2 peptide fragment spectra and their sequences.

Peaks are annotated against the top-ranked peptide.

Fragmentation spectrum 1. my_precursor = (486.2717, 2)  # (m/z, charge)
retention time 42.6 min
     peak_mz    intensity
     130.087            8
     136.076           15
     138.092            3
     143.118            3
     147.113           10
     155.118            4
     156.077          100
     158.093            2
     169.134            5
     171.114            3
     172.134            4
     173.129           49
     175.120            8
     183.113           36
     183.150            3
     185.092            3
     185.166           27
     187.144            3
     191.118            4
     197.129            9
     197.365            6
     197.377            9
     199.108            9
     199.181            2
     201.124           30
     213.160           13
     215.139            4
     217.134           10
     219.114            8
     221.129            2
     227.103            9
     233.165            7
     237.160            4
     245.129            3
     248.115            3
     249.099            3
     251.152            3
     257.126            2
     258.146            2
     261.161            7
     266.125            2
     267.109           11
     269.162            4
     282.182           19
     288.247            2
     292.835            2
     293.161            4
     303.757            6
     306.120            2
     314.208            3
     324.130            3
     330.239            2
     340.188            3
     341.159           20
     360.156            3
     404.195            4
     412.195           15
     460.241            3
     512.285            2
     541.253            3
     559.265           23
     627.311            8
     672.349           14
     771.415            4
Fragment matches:
| m/z | ion |
|---|---|
| 156.077 | y1 |
| 173.129 | a2 |
| 183.113 | b2-H2O |
| 185.166 | VL-CO internal |
| 191.118 | FA-CO internal |
| 201.124 | b2 |
| 213.160 | VL internal |
| 219.114 | FA internal |
| 233.165 | LF-CO internal |
| 257.126 | AGQ internal |
| 261.161 | LF internal |
| 266.125 | y2-H2O |
| 267.109 | y2-NH3 |
| 282.182 | b3-H2O |
| 314.208 | TVL internal |
| 324.130 | y3-NH3 |
| 341.159 | y3 |
| 404.195 | FAGQ internal |
| 412.195 | y4 |
| 559.265 | y5 |
| 672.349 | y6 |
| 771.415 | y7 |
Best candidate: VTVLFAGQH
Conf.: confident
Alternative assignments: none found

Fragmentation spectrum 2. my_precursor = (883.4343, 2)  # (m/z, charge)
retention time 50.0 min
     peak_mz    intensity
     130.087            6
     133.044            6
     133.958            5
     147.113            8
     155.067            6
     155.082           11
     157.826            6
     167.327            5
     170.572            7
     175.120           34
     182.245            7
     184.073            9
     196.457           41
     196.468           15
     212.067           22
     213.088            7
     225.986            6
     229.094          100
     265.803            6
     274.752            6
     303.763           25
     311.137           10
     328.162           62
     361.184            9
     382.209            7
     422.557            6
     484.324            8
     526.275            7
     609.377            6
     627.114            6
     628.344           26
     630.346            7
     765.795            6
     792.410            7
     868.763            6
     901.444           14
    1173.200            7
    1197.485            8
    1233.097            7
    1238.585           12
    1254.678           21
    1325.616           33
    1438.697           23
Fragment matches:
| m/z | ion |
|---|---|
| 155.082 | PG internal |
| 175.120 | y1 |
| 212.067 | b2-NH3 |
| 229.094 | b2 |
| 311.137 | b3-NH3 |
| 328.162 | b3 |
| 361.184 | y3 |
| 628.344 | y6 |
| 1238.585 | y12 |
| 1325.616 | y13 |
| 1438.697 | y14 |
Best candidate: NNVLSGGTTMYPGIADR
Conf.: fairly confident
Alternative assignments: none found

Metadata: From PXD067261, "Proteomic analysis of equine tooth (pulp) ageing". The sample originates from Equus caballus. Sample conditions: material: dental pulp of cheek tooth; extract: guanidine hydrochloride extract. Digestion protease: trypsin. Measurements were performed with Q Exactive HF as the instrument.